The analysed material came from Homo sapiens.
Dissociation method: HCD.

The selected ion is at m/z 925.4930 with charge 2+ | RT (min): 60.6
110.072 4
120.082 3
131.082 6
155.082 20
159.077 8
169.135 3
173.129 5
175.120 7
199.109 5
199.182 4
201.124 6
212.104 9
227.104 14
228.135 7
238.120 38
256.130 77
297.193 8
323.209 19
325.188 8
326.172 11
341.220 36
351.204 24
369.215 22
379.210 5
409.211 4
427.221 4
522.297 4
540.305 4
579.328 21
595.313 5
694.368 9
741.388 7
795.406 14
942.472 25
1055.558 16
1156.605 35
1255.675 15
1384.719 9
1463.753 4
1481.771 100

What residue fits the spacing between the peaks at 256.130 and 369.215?
The two peaks differ by 113.085; this matches leucine or isoleucine (L/I), residue mass 113.084.

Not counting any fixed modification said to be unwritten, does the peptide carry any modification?
No modifications to list.

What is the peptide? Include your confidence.
1) PGTLPEVTLFTDTVGFR [very strong, 99%]

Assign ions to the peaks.
y13: 1481.771
b3: 256.130
b3-H2O: 238.120
a4: 341.220
y8: 942.472
b4-H2O: 351.204
b4: 369.215
y5: 579.328
b2: 155.082
y11: 1255.675
internal-PE: 227.104
y7: 795.406
internal-PEV: 326.172
y12: 1384.719
internal-GT: 159.077
y1: 175.120
y13++: 741.388
a3: 228.135
internal-GT-CO: 131.082
internal-VT: 201.124
y3: 379.210
internal-PE-CO: 199.109
b6: 595.313
internal-VT-CO: 173.129
internal-PEVTL: 540.305
internal-PEVT: 427.221
y13-H2O: 1463.753
Imm-F: 120.082

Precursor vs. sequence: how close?
The deviation from the calculated m/z of 925.4884 is +5.0 ppm.

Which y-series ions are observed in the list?
y1, y3, y5, y7, y8, y11, y12 and y13.

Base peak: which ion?
mz=1481.771; ion=y13; description=the last 13 residues (PEVTLFTDTVGFR), charge 1+